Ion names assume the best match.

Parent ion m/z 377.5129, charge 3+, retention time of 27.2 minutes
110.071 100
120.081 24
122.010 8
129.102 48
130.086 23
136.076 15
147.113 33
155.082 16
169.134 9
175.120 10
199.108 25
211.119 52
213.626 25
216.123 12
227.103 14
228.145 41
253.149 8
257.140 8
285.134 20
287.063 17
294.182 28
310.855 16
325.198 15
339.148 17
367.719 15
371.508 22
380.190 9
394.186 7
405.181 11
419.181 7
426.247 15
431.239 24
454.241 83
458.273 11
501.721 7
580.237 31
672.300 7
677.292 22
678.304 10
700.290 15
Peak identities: 147.113 y(1) +K, 294.182 y(2) +F, 431.239 y(3) +H, 216.123 y(3)++, 580.237 y(4) +C(+45.99), 677.292 y(5) +P, 339.148 y(5)++, 228.145 b(2) +AR, 325.198 b(3) +P, 454.241 b(4) +E, 700.290 b(6) +PC(+45.99), 419.181 b(7)++ +H, 129.102 y(1)-H2O, 130.086 y(1)-NH3, 211.119 b(2)-NH3, 426.247 a(4), 672.300 a(6), 371.508 precursor-H2O+++, 199.108 internal PE-CO, 227.103 internal PE, 257.140 internal HF-CO, 285.134 internal HF, 287.063 internal C(+45.99)H, 110.071 immonium H, 120.081 immonium F
Putative peptide: ARPEPC(+45.99)HFK
Chance of being right: 0.99
Modifications: methylthio (MMTS) blocking on C6 | Mass error: +0.7 ppm | Organism: Rattus norvegicus | Measured neutral mass: 1129.517 Da

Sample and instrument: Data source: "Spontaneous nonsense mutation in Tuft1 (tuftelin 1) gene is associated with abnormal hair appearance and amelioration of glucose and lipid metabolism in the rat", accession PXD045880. The sample was taken from Rattus norvegicus. Sample details: strain: BXH6 recombinant inbred; material: liver; genotype: Tuft1 nonsense mutant. Protein cleavage by trypsin. Fragmentation by HCD; spectra measured on Orbitrap Exploris 480.